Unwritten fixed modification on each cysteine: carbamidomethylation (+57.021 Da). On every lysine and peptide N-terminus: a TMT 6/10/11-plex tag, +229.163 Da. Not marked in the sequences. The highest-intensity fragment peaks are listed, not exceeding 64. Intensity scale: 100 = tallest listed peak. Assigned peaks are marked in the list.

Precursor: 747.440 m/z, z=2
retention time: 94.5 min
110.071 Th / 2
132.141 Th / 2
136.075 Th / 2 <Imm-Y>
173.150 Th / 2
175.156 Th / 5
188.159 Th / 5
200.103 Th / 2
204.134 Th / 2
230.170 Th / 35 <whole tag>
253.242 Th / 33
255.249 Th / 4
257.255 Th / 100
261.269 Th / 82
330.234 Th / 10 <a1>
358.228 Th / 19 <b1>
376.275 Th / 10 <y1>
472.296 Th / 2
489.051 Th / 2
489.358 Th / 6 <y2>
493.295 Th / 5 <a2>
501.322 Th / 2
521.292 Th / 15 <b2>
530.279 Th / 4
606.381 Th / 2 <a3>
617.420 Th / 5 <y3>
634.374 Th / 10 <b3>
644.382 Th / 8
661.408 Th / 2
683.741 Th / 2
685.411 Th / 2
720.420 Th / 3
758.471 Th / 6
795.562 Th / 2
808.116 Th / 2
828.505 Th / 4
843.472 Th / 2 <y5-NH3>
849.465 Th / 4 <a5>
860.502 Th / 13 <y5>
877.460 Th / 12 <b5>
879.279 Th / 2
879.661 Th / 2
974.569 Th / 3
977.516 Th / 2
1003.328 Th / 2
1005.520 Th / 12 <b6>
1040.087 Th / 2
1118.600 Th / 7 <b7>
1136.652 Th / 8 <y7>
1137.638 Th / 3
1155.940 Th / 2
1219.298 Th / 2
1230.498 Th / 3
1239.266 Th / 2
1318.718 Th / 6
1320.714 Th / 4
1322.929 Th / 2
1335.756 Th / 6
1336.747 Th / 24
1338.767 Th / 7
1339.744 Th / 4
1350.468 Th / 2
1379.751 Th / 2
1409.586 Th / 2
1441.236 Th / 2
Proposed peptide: QYINEQIK
Assignment confidence: high, 99%
Modifications: only the fixed ones
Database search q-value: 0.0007
Protein: H-type lectin domain-containing protein (MGAL_10B056336, A0A8B6BIQ7)
Location: 27-34
Taxon: Mytilus galloprovincialis
Neutral mass: 1492.865 Da
Residues whose order the peaks leave open: N4-E5

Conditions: The sample comes from Mytilus galloprovincialis. Proteins were cut into peptides with trypsin. Run on LTQ Orbitrap Elite.